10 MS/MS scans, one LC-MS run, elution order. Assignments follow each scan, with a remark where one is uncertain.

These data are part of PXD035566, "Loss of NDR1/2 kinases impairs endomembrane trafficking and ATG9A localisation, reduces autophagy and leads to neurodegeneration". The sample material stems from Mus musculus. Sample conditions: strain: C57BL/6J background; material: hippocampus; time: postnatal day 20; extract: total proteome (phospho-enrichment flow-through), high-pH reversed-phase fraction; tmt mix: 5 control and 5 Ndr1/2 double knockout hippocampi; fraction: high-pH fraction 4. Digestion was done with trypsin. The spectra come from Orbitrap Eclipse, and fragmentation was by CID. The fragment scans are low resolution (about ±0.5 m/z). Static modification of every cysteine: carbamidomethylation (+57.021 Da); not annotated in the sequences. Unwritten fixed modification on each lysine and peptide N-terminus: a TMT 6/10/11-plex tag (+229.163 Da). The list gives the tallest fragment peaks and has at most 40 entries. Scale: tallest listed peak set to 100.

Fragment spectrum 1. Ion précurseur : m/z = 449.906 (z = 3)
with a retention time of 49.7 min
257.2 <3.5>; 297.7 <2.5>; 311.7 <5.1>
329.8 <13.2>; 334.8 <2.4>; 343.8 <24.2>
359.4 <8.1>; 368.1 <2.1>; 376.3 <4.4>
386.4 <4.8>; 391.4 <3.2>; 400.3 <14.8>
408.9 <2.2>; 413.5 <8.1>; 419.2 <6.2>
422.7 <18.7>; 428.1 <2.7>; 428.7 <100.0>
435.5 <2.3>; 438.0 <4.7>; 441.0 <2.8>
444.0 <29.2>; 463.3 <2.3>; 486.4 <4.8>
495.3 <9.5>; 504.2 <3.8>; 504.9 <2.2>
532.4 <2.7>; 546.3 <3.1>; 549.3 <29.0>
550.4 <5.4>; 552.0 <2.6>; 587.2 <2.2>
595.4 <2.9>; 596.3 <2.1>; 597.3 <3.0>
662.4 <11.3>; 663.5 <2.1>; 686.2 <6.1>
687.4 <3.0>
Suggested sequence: M[Oxidation]GDHLW[Trp->Kynurenin]IAR - 85%
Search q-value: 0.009
Neutral mass: 1346.696 Da
Annotated peaks:
257.2 <3.5> [?]; 297.7 <2.5> [?]; 311.7 <5.1> [?]
329.8 <13.2> [?]; 334.8 <2.4> [?]; 343.8 <24.2> [b4²⁺]
359.4 <8.1> [y3]; 368.1 <2.1> [?]; 376.3 <4.4> [?]
386.4 <4.8> [?]; 391.4 <3.2> [?]; 400.3 <14.8> [b5²⁺ or y6²⁺]
408.9 <2.2> [?]; 413.5 <8.1> [?]; 419.2 <6.2> [?]
422.7 <18.7> [?]; 428.1 <2.7> [?]; 428.7 <100.0> [?]
435.5 <2.3> [?]; 438.0 <4.7> [?]; 441.0 <2.8> [?]
444.0 <29.2> [p-H2O³⁺]; 463.3 <2.3> [?]; 486.4 <4.8> [?]
495.3 <9.5> [b6²⁺]; 504.2 <3.8> [?]; 504.9 <2.2> [?]
532.4 <2.7> [?]; 546.3 <3.1> [?]; 549.3 <29.0> [b3 or y4]
550.4 <5.4> [?]; 552.0 <2.6> [?]; 587.2 <2.2> [?]
595.4 <2.9> [?]; 596.3 <2.1> [?]; 597.3 <3.0> [?]
662.4 <11.3> [y5]; 663.5 <2.1> [y5+i]; 686.2 <6.1> [?]
687.4 <3.0> [?]

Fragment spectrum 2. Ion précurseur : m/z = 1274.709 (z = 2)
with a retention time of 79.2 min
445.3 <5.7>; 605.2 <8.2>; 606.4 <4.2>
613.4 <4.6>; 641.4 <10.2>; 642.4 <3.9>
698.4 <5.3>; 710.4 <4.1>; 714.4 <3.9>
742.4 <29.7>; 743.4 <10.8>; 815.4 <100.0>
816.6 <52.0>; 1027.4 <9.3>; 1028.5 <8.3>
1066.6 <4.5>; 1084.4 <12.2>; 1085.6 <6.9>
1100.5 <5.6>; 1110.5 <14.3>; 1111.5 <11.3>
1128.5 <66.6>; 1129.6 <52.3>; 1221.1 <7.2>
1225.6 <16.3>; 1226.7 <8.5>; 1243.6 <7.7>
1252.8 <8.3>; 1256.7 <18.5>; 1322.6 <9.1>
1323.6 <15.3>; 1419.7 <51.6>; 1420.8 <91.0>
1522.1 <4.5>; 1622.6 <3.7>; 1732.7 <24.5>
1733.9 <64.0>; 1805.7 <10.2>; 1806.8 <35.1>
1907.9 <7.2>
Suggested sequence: GASPVTPSTTPPPPTDPQ[Deamidated]LTK - 80%; alternatively GASPVTPSTTPPPPTDPQLTK via the M+1 peak - 5%
Neutral mass: 2547.403 Da
Annotated peaks (top candidate):
445.3 <5.7> [b3]; 605.2 <8.2> [?]; 606.4 <4.2> [?]
613.4 <4.6> [a5]; 641.4 <10.2> [b5]; 642.4 <3.9> [b5+i]
698.4 <5.3> [?]; 710.4 <4.1> [?]; 714.4 <3.9> [a6]
742.4 <29.7> [b6]; 743.4 <10.8> [b6+i]; 815.4 <100.0> [?]
816.6 <52.0> [?]; 1027.4 <9.3> [b9]; 1028.5 <8.3> [?]
1066.6 <4.5> [?]; 1084.4 <12.2> [?]; 1085.6 <6.9> [?]
1100.5 <5.6> [a10]; 1110.5 <14.3> [b10-H2O]; 1111.5 <11.3> [b10-H2O+i]
1128.5 <66.6> [b10]; 1129.6 <52.3> [?]; 1221.1 <7.2> [?]
1225.6 <16.3> [b11]; 1226.7 <8.5> [?]; 1243.6 <7.7> [?]
1252.8 <8.3> [?]; 1256.7 <18.5> [?]; 1322.6 <9.1> [b12]
1323.6 <15.3> [y10]; 1419.7 <51.6> [b13]; 1420.8 <91.0> [y11]
1522.1 <4.5> [?]; 1622.6 <3.7> [?]; 1732.7 <24.5> [b16]
1733.9 <64.0> [?]; 1805.7 <10.2> [?]; 1806.8 <35.1> [y15]
1907.9 <7.2> [y16]

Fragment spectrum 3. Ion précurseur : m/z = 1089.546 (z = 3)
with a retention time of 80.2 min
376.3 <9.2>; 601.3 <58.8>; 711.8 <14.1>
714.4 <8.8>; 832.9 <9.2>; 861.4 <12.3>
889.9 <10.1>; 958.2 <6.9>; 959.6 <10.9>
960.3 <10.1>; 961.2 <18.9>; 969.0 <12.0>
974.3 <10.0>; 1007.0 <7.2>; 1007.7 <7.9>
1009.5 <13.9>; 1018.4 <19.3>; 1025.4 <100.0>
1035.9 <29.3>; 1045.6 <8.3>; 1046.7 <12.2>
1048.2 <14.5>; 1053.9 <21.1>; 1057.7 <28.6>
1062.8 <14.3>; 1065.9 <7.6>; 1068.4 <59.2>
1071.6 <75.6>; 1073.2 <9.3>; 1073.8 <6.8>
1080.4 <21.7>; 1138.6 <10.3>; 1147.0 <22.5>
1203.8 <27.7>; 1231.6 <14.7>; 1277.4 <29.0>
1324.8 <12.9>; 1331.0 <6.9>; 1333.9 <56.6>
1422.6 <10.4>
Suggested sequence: GGPPGQFHDNAN[Deamidated]GGQNGTVQEIM[Oxidation]IPAGK - 70%; alternatively GGPPGQFHDN[Deamidated]ANGGQNGTVQEIM[Oxidation]IPAGK - 10%
Neutral mass: 3265.616 Da
Annotated peaks (top candidate):
376.3 <9.2> [y1]; 601.3 <58.8> [y4]; 711.8 <14.1> [b12²⁺]
714.4 <8.8> [y5]; 832.9 <9.2> [b15²⁺]; 861.4 <12.3> [y6]
889.9 <10.1> [b16²⁺]; 958.2 <6.9> [?]; 959.6 <10.9> [?]
960.3 <10.1> [b18-NH3²⁺ or b18-H2O²⁺]; 961.2 <18.9> [?]; 969.0 <12.0> [b18²⁺]
974.3 <10.0> [?]; 1007.0 <7.2> [y18-H2O²⁺]; 1007.7 <7.9> [?]
1009.5 <13.9> [b19-H2O²⁺]; 1018.4 <19.3> [b19²⁺]; 1025.4 <100.0> [?]
1035.9 <29.3> [?]; 1045.6 <8.3> [?]; 1046.7 <12.2> [?]
1048.2 <14.5> [?]; 1053.9 <21.1> [?]; 1057.7 <28.6> [?]
1062.8 <14.3> [?]; 1065.9 <7.6> [?]; 1068.4 <59.2> [?]
1071.6 <75.6> [?]; 1073.2 <9.3> [y19²⁺]; 1073.8 <6.8> [?]
1080.4 <21.7> [?]; 1138.6 <10.3> [?]; 1147.0 <22.5> [b21²⁺]
1203.8 <27.7> [b22²⁺]; 1231.6 <14.7> [y9]; 1277.4 <29.0> [b23²⁺]
1324.8 <12.9> [b24-H2O²⁺]; 1331.0 <6.9> [y10]; 1333.9 <56.6> [b24²⁺]
1422.6 <10.4> [b12]

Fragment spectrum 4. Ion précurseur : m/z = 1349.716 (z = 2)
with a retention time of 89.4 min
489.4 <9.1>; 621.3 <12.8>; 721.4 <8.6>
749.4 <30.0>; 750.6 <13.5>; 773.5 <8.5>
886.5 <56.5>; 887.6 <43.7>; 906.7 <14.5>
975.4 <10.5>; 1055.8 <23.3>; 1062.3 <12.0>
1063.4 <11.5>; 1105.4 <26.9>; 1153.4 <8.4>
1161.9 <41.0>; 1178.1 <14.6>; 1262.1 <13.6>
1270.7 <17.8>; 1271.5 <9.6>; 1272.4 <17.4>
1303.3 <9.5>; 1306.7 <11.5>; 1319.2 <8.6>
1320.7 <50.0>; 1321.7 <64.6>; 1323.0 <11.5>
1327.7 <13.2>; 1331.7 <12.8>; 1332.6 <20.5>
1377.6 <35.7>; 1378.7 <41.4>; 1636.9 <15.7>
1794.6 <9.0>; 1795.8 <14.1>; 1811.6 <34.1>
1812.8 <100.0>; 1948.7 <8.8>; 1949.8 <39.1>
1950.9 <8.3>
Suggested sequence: NYNQPSEVTDRYDLGQVIK via the M+1 peak - 95%
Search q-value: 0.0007
Neutral mass: 2697.417 Da (M+1 peak)
Annotated peaks:
489.4 <9.1> [y2]; 621.3 <12.8> [b3]; 721.4 <8.6> [a4]
749.4 <30.0> [b4]; 750.6 <13.5> [b4+i]; 773.5 <8.5> [y5]
886.5 <56.5> [y6]; 887.6 <43.7> [?]; 906.7 <14.5> [b13²⁺]
975.4 <10.5> [?]; 1055.8 <23.3> [?]; 1062.3 <12.0> [b7]
1063.4 <11.5> [?]; 1105.4 <26.9> [?]; 1153.4 <8.4> [?]
1161.9 <41.0> [b18²⁺]; 1178.1 <14.6> [y18²⁺]; 1262.1 <13.6> [?]
1270.7 <17.8> [?]; 1271.5 <9.6> [?]; 1272.4 <17.4> [?]
1303.3 <9.5> [?]; 1306.7 <11.5> [?]; 1319.2 <8.6> [?]
1320.7 <50.0> [y9]; 1321.7 <64.6> [?]; 1323.0 <11.5> [?]
1327.7 <13.2> [?]; 1331.7 <12.8> [?]; 1332.6 <20.5> [?]
1377.6 <35.7> [b10]; 1378.7 <41.4> [?]; 1636.9 <15.7> [?]
1794.6 <9.0> [?]; 1795.8 <14.1> [?]; 1811.6 <34.1> [b13]
1812.8 <100.0> [?]; 1948.7 <8.8> [?]; 1949.8 <39.1> [?]
1950.9 <8.3> [?]

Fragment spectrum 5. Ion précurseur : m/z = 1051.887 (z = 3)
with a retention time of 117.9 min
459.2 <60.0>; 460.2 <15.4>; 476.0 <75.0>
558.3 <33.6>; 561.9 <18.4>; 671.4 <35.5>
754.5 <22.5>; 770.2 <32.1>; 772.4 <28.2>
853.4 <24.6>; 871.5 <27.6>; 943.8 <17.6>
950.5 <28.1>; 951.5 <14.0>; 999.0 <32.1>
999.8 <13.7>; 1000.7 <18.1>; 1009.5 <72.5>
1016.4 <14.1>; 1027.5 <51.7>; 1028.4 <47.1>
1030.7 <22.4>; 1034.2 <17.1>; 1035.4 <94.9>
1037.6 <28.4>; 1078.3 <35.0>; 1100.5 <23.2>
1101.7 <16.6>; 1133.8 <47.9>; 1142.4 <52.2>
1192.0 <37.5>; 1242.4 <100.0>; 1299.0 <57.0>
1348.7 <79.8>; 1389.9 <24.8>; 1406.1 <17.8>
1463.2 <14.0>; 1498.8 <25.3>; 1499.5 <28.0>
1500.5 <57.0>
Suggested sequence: NDVITVQTPAFAESVTEGDVRW[Trp->Kynurenin]EK - 85%
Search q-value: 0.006
Neutral mass: 3152.639 Da
Annotated peaks:
459.2 <60.0> [b2]; 460.2 <15.4> [b2+i]; 476.0 <75.0> [y5²⁺]
558.3 <33.6> [b3]; 561.9 <18.4> [y7²⁺]; 671.4 <35.5> [b4]
754.5 <22.5> [b5-H2O]; 770.2 <32.1> [y11²⁺]; 772.4 <28.2> [b5]
853.4 <24.6> [b6-H2O]; 871.5 <27.6> [b6]; 943.8 <17.6> [y14²⁺]
950.5 <28.1> [y5]; 951.5 <14.0> [y5+i]; 999.0 <32.1> [?]
999.8 <13.7> [?]; 1000.7 <18.1> [?]; 1009.5 <72.5> [?]
1016.4 <14.1> [b17²⁺]; 1027.5 <51.7> [y16²⁺]; 1028.4 <47.1> [?]
1030.7 <22.4> [?]; 1034.2 <17.1> [?]; 1035.4 <94.9> [?]
1037.6 <28.4> [?]; 1078.3 <35.0> [y17²⁺]; 1100.5 <23.2> [b8]
1101.7 <16.6> [?]; 1133.8 <47.9> [?]; 1142.4 <52.2> [y18²⁺]
1192.0 <37.5> [y19²⁺]; 1242.4 <100.0> [y20²⁺]; 1299.0 <57.0> [y21²⁺]
1348.7 <79.8> [y22²⁺]; 1389.9 <24.8> [b23²⁺]; 1406.1 <17.8> [y23²⁺]
1463.2 <14.0> [?]; 1498.8 <25.3> [?]; 1499.5 <28.0> [?]
1500.5 <57.0> [?]

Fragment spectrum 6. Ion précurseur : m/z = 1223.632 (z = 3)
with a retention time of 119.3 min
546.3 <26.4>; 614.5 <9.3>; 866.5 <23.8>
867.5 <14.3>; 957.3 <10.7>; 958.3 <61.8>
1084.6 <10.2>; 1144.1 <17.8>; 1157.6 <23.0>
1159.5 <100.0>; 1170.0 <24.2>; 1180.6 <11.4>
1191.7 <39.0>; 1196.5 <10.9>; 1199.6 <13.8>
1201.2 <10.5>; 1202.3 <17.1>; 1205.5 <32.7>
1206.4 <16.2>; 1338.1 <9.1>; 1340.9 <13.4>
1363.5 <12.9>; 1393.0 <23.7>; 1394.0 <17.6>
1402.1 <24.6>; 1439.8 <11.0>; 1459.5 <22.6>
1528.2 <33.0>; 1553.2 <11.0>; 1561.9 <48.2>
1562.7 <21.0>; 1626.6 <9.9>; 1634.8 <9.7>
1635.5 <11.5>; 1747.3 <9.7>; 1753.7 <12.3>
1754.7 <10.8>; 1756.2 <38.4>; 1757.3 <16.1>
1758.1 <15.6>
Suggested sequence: AVTLHDQGTTQWADLSSQ[Deamidated]FYLREEDIGK via the M+1 peak - 40%; alternatively AVTLHDQGTTQWADLSSQFYLREEDIGK via the M+2 peak - 20%; alternatively AVTLHDQGTTQ[Deamidated]WADLSSQFYLREEDIGK via the M+1 peak - 20%; alternatively AVTLHDQ[Deamidated]GTTQWADLSSQFYLREEDIGK via the M+1 peak - 10%
Neutral mass: 3667.874 Da (M+1 peak)
Annotated peaks (top candidate):
546.3 <26.4> [y3]; 614.5 <9.3> [b4]; 866.5 <23.8> [b6]
867.5 <14.3> [b6+i]; 957.3 <10.7> [?]; 958.3 <61.8> [y14²⁺]
1084.6 <10.2> [?]; 1144.1 <17.8> [y17²⁺]; 1157.6 <23.0> [?]
1159.5 <100.0> [b19²⁺]; 1170.0 <24.2> [?]; 1180.6 <11.4> [?]
1191.7 <39.0> [?]; 1196.5 <10.9> [?]; 1199.6 <13.8> [?]
1201.2 <10.5> [?]; 1202.3 <17.1> [?]; 1205.5 <32.7> [?]
1206.4 <16.2> [?]; 1338.1 <9.1> [y21²⁺]; 1340.9 <13.4> [?]
1363.5 <12.9> [?]; 1393.0 <23.7> [?]; 1394.0 <17.6> [?]
1402.1 <24.6> [y22²⁺]; 1439.8 <11.0> [b23²⁺]; 1459.5 <22.6> [y23²⁺]
1528.2 <33.0> [y24²⁺]; 1553.2 <11.0> [b25-NH3²⁺ or b25-H2O²⁺]; 1561.9 <48.2> [b25²⁺]
1562.7 <21.0> [?]; 1626.6 <9.9> [?]; 1634.8 <9.7> [y26²⁺]
1635.5 <11.5> [?]; 1747.3 <9.7> [?]; 1753.7 <12.3> [b14]
1754.7 <10.8> [b14+i]; 1756.2 <38.4> [?]; 1757.3 <16.1> [?]
1758.1 <15.6> [?]

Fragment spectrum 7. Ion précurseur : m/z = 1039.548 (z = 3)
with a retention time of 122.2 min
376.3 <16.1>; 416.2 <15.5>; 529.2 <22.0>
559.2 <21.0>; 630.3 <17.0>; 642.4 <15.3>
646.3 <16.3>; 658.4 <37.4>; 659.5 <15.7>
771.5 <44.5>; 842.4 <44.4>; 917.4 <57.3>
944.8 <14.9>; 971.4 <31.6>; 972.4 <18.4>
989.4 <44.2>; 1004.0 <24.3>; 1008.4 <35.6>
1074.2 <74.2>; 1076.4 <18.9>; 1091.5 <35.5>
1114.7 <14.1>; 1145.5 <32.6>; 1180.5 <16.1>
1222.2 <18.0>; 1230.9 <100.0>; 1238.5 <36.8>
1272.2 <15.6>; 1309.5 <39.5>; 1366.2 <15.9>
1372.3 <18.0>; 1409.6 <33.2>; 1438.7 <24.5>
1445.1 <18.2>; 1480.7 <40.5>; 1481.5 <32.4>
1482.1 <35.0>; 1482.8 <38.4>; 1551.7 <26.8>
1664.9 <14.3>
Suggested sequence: ASGGGVPTDEEQATGLEREIMIAAQK - 85%
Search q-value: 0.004
Neutral mass: 3115.622 Da
Annotated peaks:
376.3 <16.1> [y1]; 416.2 <15.5> [?]; 529.2 <22.0> [?]
559.2 <21.0> [b5]; 630.3 <17.0> [y15³⁺ or a6]; 642.4 <15.3> [?]
646.3 <16.3> [y4]; 658.4 <37.4> [b6]; 659.5 <15.7> [b6+i]
771.5 <44.5> [?]; 842.4 <44.4> [?]; 917.4 <57.3> [?]
944.8 <14.9> [y15²⁺]; 971.4 <31.6> [b9]; 972.4 <18.4> [b9+i]
989.4 <44.2> [?]; 1004.0 <24.3> [?]; 1008.4 <35.6> [?]
1074.2 <74.2> [?]; 1076.4 <18.9> [?]; 1091.5 <35.5> [?]
1114.7 <14.1> [?]; 1145.5 <32.6> [?]; 1180.5 <16.1> [?]
1222.2 <18.0> [?]; 1230.9 <100.0> [?]; 1238.5 <36.8> [?]
1272.2 <15.6> [?]; 1309.5 <39.5> [?]; 1366.2 <15.9> [?]
1372.3 <18.0> [?]; 1409.6 <33.2> [?]; 1438.7 <24.5> [?]
1445.1 <18.2> [?]; 1480.7 <40.5> [?]; 1481.5 <32.4> [?]
1482.1 <35.0> [?]; 1482.8 <38.4> [?]; 1551.7 <26.8> [?]
1664.9 <14.3> [?]

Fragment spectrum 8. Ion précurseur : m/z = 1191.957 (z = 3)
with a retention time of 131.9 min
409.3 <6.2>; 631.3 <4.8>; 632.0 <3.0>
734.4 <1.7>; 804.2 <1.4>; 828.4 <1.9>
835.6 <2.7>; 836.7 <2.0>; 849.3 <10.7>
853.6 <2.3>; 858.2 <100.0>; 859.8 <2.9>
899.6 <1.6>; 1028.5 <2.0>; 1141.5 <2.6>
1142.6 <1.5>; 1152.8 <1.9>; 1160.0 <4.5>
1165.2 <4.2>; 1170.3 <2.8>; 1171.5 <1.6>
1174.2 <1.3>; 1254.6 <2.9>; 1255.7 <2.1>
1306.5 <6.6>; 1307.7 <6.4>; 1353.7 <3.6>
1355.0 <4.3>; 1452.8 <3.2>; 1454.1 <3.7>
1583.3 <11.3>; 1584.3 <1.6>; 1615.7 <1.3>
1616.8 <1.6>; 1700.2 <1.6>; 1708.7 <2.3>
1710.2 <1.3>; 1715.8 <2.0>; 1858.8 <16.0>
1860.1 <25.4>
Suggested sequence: AGQTLQAELLVVYGADPGSPDVNGRTPIDYAR via the M+1 peak - 85%
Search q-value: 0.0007
Neutral mass: 3572.849 Da (M+1 peak)
Annotated peaks:
409.3 <6.2> [y3]; 631.3 <4.8> [y11²⁺]; 632.0 <3.0> [?]
734.4 <1.7> [y6]; 804.2 <1.4> [?]; 828.4 <1.9> [b6]
835.6 <2.7> [?]; 836.7 <2.0> [?]; 849.3 <10.7> [?]
853.6 <2.3> [?]; 858.2 <100.0> [y16²⁺]; 859.8 <2.9> [?]
899.6 <1.6> [?]; 1028.5 <2.0> [b8]; 1141.5 <2.6> [b9]
1142.6 <1.5> [b9+i]; 1152.8 <1.9> [?]; 1160.0 <4.5> [y22²⁺]
1165.2 <4.2> [?]; 1170.3 <2.8> [?]; 1171.5 <1.6> [?]
1174.2 <1.3> [?]; 1254.6 <2.9> [b10]; 1255.7 <2.1> [b10+i]
1306.5 <6.6> [?]; 1307.7 <6.4> [?]; 1353.7 <3.6> [b11]
1355.0 <4.3> [?]; 1452.8 <3.2> [b12]; 1454.1 <3.7> [?]
1583.3 <11.3> [b29²⁺]; 1584.3 <1.6> [?]; 1615.7 <1.3> [?]
1616.8 <1.6> [?]; 1700.2 <1.6> [?]; 1708.7 <2.3> [?]
1710.2 <1.3> [?]; 1715.8 <2.0> [a15]; 1858.8 <16.0> [b16]
1860.1 <25.4> [?]

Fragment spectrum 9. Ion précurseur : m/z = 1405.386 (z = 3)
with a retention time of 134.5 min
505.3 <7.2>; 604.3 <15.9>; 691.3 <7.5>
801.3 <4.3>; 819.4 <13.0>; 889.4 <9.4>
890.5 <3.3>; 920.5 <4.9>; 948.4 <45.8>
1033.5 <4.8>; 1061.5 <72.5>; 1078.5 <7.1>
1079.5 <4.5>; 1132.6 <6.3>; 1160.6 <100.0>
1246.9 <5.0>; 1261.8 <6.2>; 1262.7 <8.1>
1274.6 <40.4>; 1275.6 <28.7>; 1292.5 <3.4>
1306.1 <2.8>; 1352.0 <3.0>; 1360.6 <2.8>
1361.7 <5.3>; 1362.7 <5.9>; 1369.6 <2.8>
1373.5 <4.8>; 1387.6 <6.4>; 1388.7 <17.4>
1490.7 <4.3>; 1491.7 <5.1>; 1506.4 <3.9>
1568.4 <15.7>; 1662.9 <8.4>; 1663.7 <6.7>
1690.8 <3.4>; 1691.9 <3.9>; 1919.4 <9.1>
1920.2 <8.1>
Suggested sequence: ENITSDSLLTTNMASEN[Deamidated]TVRDSLPSLDLASATSGDK via the M+1 peak - 20%; alternatively ENITSDSLLTTN[Deamidated]MASENTVRDSLPSLDLASATSGDK via the M+1 peak - 20%; alternatively ENITSDSLLTTNMASENTVRDSLPSLDLASATSGDK via the M+2 peak - 15%; alternatively QQHYQGPLALLDGQMGKVWDSENVSQELSASLAR - 5%
Neutral mass: 4213.136 Da (M+1 peak)
Annotated peaks (top candidate):
505.3 <7.2> [?]; 604.3 <15.9> [?]; 691.3 <7.5> [?]
801.3 <4.3> [?]; 819.4 <13.0> [?]; 889.4 <9.4> [b6]
890.5 <3.3> [b6+i]; 920.5 <4.9> [?]; 948.4 <45.8> [y8-NH3 or a7]
1033.5 <4.8> [?]; 1061.5 <72.5> [y9-NH3 or a8]; 1078.5 <7.1> [y9]
1079.5 <4.5> [y9+i]; 1132.6 <6.3> [?]; 1160.6 <100.0> [?]
1246.9 <5.0> [?]; 1261.8 <6.2> [?]; 1262.7 <8.1> [?]
1274.6 <40.4> [?]; 1275.6 <28.7> [?]; 1292.5 <3.4> [?]
1306.1 <2.8> [b22²⁺]; 1352.0 <3.0> [?]; 1360.6 <2.8> [?]
1361.7 <5.3> [?]; 1362.7 <5.9> [?]; 1369.6 <2.8> [?]
1373.5 <4.8> [?]; 1387.6 <6.4> [?]; 1388.7 <17.4> [?]
1490.7 <4.3> [y13]; 1491.7 <5.1> [?]; 1506.4 <3.9> [y27²⁺]
1568.4 <15.7> [b27²⁺]; 1662.9 <8.4> [y30²⁺]; 1663.7 <6.7> [?]
1690.8 <3.4> [y15]; 1691.9 <3.9> [y15+i]; 1919.4 <9.1> [?]
1920.2 <8.1> [?]

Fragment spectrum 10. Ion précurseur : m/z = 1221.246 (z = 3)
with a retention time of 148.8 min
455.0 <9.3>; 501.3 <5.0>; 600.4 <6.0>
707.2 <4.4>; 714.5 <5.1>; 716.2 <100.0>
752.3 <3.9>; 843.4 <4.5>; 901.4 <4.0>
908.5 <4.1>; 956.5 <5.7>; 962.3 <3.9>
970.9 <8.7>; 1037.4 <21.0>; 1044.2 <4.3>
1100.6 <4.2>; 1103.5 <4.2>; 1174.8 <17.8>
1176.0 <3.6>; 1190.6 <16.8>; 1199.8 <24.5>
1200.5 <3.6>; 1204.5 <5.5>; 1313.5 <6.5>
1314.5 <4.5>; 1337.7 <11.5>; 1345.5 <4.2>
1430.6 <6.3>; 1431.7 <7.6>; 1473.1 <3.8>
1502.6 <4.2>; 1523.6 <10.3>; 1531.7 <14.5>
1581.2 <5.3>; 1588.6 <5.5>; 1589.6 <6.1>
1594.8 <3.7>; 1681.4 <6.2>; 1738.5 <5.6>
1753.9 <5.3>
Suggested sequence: AAEVPSSVVEDCDNVVTGGDPFYDRFPWFR via the M+1 peak - 80%; alternatively AAEVPSSVVEDCDN[Deamidated]VVTGGDPFYDRFPWFR - 10%
Neutral mass: 3660.716 Da (M+1 peak)
Annotated peaks (top candidate):
455.0 <9.3> [y6²⁺]; 501.3 <5.0> [b3]; 600.4 <6.0> [b4]
707.2 <4.4> [?]; 714.5 <5.1> [?]; 716.2 <100.0> [y10²⁺]
752.3 <3.9> [y5]; 843.4 <4.5> [a7]; 901.4 <4.0> [b15²⁺]
908.5 <4.1> [y6]; 956.5 <5.7> [?]; 962.3 <3.9> [?]
970.9 <8.7> [y16-H2O²⁺ or b8]; 1037.4 <21.0> [y17²⁺]; 1044.2 <4.3> [?]
1100.6 <4.2> [?]; 1103.5 <4.2> [?]; 1174.8 <17.8> [y19²⁺]
1176.0 <3.6> [?]; 1190.6 <16.8> [?]; 1199.8 <24.5> [?]
1200.5 <3.6> [?]; 1204.5 <5.5> [?]; 1313.5 <6.5> [b11]
1314.5 <4.5> [b11+i]; 1337.7 <11.5> [?]; 1345.5 <4.2> [?]
1430.6 <6.3> [y10]; 1431.7 <7.6> [?]; 1473.1 <3.8> [?]
1502.6 <4.2> [?]; 1523.6 <10.3> [?]; 1531.7 <14.5> [?]
1581.2 <5.3> [?]; 1588.6 <5.5> [b13]; 1589.6 <6.1> [b13+i]
1594.8 <3.7> [?]; 1681.4 <6.2> [?]; 1738.5 <5.6> [?]
1753.9 <5.3> [?]